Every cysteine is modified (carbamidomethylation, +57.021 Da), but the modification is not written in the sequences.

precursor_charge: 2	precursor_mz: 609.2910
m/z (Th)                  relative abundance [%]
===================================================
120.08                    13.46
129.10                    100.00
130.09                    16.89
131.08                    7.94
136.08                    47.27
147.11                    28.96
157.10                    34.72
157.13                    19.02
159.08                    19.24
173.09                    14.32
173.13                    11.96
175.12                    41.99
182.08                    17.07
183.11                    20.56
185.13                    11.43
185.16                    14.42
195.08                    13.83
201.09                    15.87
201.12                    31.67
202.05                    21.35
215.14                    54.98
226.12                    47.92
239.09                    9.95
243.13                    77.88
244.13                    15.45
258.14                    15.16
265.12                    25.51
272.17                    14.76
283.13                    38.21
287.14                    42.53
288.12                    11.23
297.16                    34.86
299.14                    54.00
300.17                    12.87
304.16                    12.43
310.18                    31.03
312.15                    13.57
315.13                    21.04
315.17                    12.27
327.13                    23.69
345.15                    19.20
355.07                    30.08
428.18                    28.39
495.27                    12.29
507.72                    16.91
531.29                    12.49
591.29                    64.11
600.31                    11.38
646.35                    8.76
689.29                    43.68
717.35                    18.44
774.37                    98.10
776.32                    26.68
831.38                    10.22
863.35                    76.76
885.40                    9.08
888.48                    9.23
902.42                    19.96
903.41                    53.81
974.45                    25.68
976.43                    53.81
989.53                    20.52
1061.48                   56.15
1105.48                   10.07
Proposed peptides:
- [Carbamyl]-ISAEGGEQVER | probable
PTMs: carbamylation on the N-terminus | Calculated monoisotopic mass: 1216.5684 Da | Matched intensity: 32% | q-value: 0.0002 | Organism: Homo sapiens | Measured neutral mass: 1216.567 Da
Peak labels:
| m/z | ion |
|---|---|
| 129.10 | a1 |
| 157.10 | b1 |
| 175.12 | y1 |
| 226.12 | b2-H2O |
| 244.13 | b2 |
| 288.12 | int SAE |
| 297.16 | b3-H2O |
| 304.16 | y2 |
| 315.17 | b3 |
| 531.29 | y4 |
| 717.35 | y6 |
| 774.37 | y7 |
| 885.40 | y8-H2O |
| 903.41 | y8 |
| 974.45 | y9 |
| 1061.48 | y10 |

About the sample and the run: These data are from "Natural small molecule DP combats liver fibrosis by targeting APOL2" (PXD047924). The sample was sourced from Homo sapiens. Conditions of this sample: strain: LX-2; material: hepatic stellate cells (live-cell labeling); comparison: 20 µM DP-PT probe versus 20 µM DP-PT probe plus 100 µM DP. Protein digestion was performed with trypsin. Peptides were fragmented with HCD and the spectra were recorded on Q Exactive.